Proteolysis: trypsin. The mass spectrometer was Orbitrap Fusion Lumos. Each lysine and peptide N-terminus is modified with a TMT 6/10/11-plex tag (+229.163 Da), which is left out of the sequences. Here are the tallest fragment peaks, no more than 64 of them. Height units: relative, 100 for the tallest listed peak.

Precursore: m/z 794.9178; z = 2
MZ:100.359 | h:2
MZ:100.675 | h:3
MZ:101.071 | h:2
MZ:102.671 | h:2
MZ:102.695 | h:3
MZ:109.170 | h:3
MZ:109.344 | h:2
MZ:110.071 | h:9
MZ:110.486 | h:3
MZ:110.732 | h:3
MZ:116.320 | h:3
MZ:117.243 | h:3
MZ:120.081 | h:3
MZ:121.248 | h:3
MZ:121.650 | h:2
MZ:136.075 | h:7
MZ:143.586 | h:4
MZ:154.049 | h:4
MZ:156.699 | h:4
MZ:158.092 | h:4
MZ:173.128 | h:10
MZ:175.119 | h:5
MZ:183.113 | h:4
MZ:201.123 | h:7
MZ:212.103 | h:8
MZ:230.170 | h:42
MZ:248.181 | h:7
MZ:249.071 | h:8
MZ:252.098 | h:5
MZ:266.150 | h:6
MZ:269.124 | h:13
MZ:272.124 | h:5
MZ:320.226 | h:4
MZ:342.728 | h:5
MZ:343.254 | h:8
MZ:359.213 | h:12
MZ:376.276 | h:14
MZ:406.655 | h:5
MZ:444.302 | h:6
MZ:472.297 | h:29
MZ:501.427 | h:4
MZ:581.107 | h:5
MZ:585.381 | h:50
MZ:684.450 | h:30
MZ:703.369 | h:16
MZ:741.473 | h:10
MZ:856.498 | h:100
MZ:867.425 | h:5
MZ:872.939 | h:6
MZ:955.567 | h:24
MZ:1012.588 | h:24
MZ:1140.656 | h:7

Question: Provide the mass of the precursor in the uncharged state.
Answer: Taking the proton mass 1.00728 off the m/z and then multiplying by 2 gives 1587.821 Da.

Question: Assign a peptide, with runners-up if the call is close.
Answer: EILVGDVGQTVDD
Certainty: 0.99

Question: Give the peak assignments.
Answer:
249.071,y_2
359.213,b_1
472.297,b_2
585.381,b_3
684.450,b_4
741.473,b_5
856.498,b_6
955.567,b_7
1012.588,b_8
1140.656,b_9
444.302,a_2
173.128,internal TV-CO
183.113,internal TV-H2O
201.123,internal TV
272.124,internal VGD
101.071,imm Q
230.170,whole tag

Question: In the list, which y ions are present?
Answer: y2.

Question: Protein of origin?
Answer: ADF-H domain-containing protein (A0A8C0MU25), residues 45 to 57 (other genes whose proteins hold it: 4).

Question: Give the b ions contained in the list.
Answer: b1, b2, b3, b4, b5, b6, b7, b8 and b9.

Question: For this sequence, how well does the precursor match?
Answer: Calculated m/z: 794.9170; error: +1.0 ppm.